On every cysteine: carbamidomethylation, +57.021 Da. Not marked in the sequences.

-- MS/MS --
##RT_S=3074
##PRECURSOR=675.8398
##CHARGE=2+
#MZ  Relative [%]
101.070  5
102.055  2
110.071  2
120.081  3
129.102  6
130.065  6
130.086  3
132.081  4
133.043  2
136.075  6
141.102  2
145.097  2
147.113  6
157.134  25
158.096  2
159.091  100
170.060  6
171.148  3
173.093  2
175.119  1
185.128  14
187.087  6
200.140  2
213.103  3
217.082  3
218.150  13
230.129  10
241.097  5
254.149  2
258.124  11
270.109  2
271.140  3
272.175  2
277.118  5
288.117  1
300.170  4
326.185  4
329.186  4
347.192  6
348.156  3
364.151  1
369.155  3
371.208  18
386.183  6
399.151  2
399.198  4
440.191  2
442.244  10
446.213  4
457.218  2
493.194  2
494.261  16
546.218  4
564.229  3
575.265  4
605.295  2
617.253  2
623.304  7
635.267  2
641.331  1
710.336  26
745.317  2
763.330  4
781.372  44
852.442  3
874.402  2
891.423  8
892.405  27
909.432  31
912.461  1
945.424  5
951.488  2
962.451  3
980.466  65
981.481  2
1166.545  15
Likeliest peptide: ALWAQASEFEAK
Estimated probability: 99%
Molecular formula: C62H91N15O19
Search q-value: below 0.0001
Organism: Sordaria macrospora
Measured neutral mass: 1349.665 Da
Order not shown by the fragments: A1-L2
Peak identities:
y_1 +K: 147.113
y_2 +A: 218.150
y_3 +E: 347.192
y_4 +F: 494.261
y_5 +E: 623.304
y_6 +S: 710.336
y_7 +A: 781.372
y_8 +Q: 909.432
y_9 +A: 980.466
y_10 +W: 1166.545
b_2 +AL: 185.128
b_3 +W: 371.208
b_4 +A: 442.244
y_1-H2O: 129.102
y_1-NH3: 130.086
y_2-H2O: 200.140
y_5-H2O: 605.295
y_8-H2O: 891.423
y_8-NH3: 892.405
y_8-H2O++: 446.213
y_9-H2O: 962.451
y_10-NH3++: 575.265
a_2: 157.134
int(SE): 217.082
int(WA-CO): 230.129
int(WA): 258.124
int(ASE-H2O): 270.109
int(AQA): 271.140
int(LW-CO): 272.175
int(EF): 277.118
int(ASE): 288.117
int(LW): 300.170
int(FEA): 348.156
int(SEF): 364.151
int(WAQ): 386.183
int(WAQA): 457.218
int(SEFE): 493.194
Imm-Q: 101.070
Imm-E: 102.055
Imm-F: 120.081
Imm-W: 159.091

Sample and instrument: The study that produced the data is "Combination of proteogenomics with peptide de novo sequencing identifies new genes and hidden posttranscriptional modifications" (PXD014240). Sample origin: Sordaria macrospora. Experimental condition: strain: R19027 (wild type); genotype: wild type; genome: PRJNA391581; material: mycelium; time: 7 days; medium: BMM liquid medium; method: trypsin digestion, pH 8. Peptides were produced with trypsin as the protease.